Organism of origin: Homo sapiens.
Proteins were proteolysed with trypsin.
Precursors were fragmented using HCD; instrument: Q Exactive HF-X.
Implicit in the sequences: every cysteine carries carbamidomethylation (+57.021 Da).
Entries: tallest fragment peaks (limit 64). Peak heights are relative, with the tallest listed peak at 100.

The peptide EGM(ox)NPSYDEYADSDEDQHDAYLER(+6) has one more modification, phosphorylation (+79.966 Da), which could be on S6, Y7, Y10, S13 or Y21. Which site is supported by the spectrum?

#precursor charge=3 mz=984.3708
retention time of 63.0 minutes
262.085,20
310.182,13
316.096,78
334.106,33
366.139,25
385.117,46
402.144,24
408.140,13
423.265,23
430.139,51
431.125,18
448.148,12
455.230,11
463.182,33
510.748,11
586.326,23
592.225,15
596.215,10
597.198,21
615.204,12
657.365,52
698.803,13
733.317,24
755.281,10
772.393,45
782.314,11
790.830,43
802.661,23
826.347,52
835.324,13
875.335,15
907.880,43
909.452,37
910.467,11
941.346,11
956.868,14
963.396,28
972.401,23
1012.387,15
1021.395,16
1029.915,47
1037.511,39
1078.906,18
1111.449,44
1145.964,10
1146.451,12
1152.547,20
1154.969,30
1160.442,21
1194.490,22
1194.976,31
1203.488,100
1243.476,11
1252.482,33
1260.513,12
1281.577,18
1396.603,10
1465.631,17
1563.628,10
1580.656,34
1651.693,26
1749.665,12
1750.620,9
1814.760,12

Judged by y12(2+) at 782.314, y14(2+) at 875.335 and y14 at 1749.665, the fit is to S13 and not to Y10. Judged by y14(2+) at 875.335, y16(2+) at 1021.395 and y17(2+) at 1078.906, the fit is to S13 and not to Y7. Localization to S13 is in line with y16(2+) at 1021.395, y17(2+) at 1078.906 and y18(2+) at 1160.442; localization to S6 is not. It sits on S13: EGM(ox)NPSYDEYADS(ph)DEDQHDAYLER(+6).

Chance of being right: 99%
Labelled peaks: 1203.488 is y20-98(2+) | 316.096 is b3-18 | 826.347 is y14-98(2+) | 657.365 is y5 | 430.139 is b4-18 | 1029.915 is y17-98(2+) | 772.393 is y6 | 1111.449 is y18-98(2+) | 790.830 is y13-98(2+) | 907.880 is y15-98(2+) | 1037.511 is y8 | 909.452 is y7 | 1580.656 is y13-98 | 1252.482 is y20(2+) | 334.106 is b3 | 463.182 is int(PSYD) | 1154.969 is y19-98(2+) | 1651.693 is y14-98 | 733.317 is y12-98(2+) | 972.401 is y16-98(2+) | 423.265 is y3 | 586.326 is y4 | 1160.442 is y18(2+) | 262.085 is int(M(ox)N) | 1152.547 is y9 | 1281.577 is y10 | 1078.906 is y17(2+) | 431.125 is b4-17 | 1465.631 is y12-98 | 1021.395 is y16(2+) | 592.225 is int(PSYDE) | 875.335 is y14(2+) | 1012.387 is y16-18(2+) | 956.868 is y15(2+) | 310.182 is y2 | 408.140 is int(YDE) | 698.803 is y11(2+) | 615.204 is b6-17 | 448.148 is b4 | 1260.513 is y21-98(2+) | 1814.760 is y15-98 | 1749.665 is y14 | 782.314 is y12(2+) | 455.230 is y7(2+) | 510.748 is y8-17(2+) | 1243.476 is y20-18(2+) | 1396.603 is y11 | 1563.628 is y12